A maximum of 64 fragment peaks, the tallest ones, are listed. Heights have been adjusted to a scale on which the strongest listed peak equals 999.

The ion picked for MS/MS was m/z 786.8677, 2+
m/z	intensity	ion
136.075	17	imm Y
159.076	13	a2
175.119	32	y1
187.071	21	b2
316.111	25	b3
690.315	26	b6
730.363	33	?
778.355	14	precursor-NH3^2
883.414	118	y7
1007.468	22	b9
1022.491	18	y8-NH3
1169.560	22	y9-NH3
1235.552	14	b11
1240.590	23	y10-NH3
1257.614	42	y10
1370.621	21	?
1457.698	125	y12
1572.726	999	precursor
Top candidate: DAEAFRPYGPMYR
How sure: very high, 99%
Elemental formula: C71H101N19O20S
Theoretical neutral mass: 1571.7191 Da
Precursor error: +1.1 ppm
Matched intensity: 97%
Bond coverage: 7 of 12
Residues the ladder does not order: A4-R6, P7-G9, P10-M11

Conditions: Species in the dataset: Spodoptera frugiperda and Trichoplusia ni. Sample details: strain: High Five; material: cells; extract: tryptic peptides, high pH reversed-phase prefractionated; method: MaxQuant Andromeda peak list, HCD FTMS. The protease used was trypsin. Fragments with a clear isotope pattern were recalculated as singly charged ions.